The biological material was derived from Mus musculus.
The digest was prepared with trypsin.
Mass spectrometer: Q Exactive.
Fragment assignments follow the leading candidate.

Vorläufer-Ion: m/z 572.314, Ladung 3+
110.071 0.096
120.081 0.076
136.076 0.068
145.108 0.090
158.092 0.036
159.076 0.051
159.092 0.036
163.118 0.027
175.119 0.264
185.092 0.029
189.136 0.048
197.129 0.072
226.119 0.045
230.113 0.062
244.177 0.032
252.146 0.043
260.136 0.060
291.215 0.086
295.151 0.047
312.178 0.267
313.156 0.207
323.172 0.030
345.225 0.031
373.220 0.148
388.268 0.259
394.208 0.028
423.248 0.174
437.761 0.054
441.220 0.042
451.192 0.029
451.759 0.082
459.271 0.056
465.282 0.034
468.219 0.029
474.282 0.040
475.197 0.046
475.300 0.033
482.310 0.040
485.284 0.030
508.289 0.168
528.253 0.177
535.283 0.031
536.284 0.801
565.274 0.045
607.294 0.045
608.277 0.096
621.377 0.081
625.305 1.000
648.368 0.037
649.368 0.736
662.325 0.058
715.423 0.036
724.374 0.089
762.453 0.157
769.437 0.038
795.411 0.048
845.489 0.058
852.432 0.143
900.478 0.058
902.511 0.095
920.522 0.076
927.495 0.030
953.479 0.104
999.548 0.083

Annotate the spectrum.
110.07 (immonium H); 136.08 (immonium Y); 145.11 (tag ion); 158.09 (y1-NH3); 159.08 (internal TG); 175.12 (y1); 185.09 (internal PS); 197.13 (internal VP); 230.11 (internal TGA); 260.14 (b1); 295.15 (y2-NH3); 312.18 (y2); 313.16 (y5²⁺); 345.23 (a2); 373.22 (b2); 441.22 (y3); 451.19 (internal PSEH); 508.29 (a3); 528.25 (y4); 536.28 (b3); 607.29 (y5-H2O); 608.28 (y5-NH3); 621.38 (a4); 625.31 (y5); 649.37 (b4); 724.37 (y6); 762.45 (b5); 795.41 (y7); 845.49 (b6-H2O); 852.43 (y8); 902.51 (b7-H2O); 920.52 (b7); 953.48 (y9)

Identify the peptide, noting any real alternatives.
1. [iTRAQ4plex]-DLYILTGAVPSEHR: confident, 99%

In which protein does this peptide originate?
Endonuclease domain-containing 1 protein (Endod1, Q8C522), residues 195 to 208.